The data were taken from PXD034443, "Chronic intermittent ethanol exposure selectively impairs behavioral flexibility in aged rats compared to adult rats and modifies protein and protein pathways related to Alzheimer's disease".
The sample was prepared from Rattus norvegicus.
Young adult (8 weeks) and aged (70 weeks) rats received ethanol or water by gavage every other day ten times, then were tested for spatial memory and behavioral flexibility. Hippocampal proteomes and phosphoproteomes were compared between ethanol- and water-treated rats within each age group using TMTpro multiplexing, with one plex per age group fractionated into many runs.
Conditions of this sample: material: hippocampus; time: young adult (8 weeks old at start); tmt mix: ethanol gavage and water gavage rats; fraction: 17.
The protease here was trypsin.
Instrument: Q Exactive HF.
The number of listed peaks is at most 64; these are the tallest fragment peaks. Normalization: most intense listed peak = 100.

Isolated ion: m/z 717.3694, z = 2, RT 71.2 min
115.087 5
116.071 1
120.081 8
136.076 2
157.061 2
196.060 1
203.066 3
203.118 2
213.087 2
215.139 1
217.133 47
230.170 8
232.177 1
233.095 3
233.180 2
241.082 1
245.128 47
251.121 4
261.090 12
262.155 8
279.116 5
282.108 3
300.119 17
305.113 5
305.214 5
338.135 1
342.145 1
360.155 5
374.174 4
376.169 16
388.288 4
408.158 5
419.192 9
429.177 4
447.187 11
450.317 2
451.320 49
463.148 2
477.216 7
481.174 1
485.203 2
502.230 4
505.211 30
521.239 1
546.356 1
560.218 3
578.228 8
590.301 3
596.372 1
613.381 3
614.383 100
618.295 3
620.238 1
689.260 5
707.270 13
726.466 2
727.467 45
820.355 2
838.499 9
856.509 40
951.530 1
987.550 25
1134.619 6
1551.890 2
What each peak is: y1 +K(tmtpro) at 451.32, y2 +Y at 614.38, y3 +I at 727.47, y4 +E at 856.51, y5 +M at 987.55, y6 +F at 1134.62, b2 +SD at 203.07, b3 +P at 300.12, b4 +F at 447.19, b5 +M at 578.23, b6 +E at 707.27, b7 +I at 820.36, y2-H2O at 596.37, y4-H2O at 838.50, b3-H2O at 282.11, b4-H2O at 429.18, b5-H2O at 560.22, b6-H2O at 689.26, a4 at 419.19, int. DP at 213.09, int. PF-CO at 217.13, int. ME-CO at 233.10, int. PF at 245.13, int. FM-CO at 251.12, int. ME at 261.09, int. FM at 279.12, int. DPF at 360.16, int. MEI at 374.17, int. PFM at 376.17, int. FME at 408.16, int. PFME at 505.21, int. FMEI at 521.24, int. PFMEI at 618.30, imm. F at 120.08, imm. Y at 136.08, tag ion at 305.21
Proposed peptide: SDPFMEIYK(tmtpro)
Conf.: 99%
Alternatives: -
PTMs: a TMTpro tag on K9; Theoretical neutral mass: 1432.7233 Da; Precursor mass error: +0.7 ppm; Cleavages seen: 7 of 8; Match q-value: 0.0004; From protein: Copine-6 (Cpne6, A6KH05); Position in protein: 172-180; Precursor neutral mass: 1432.724 Da; Stretches of unproven order: S1-D2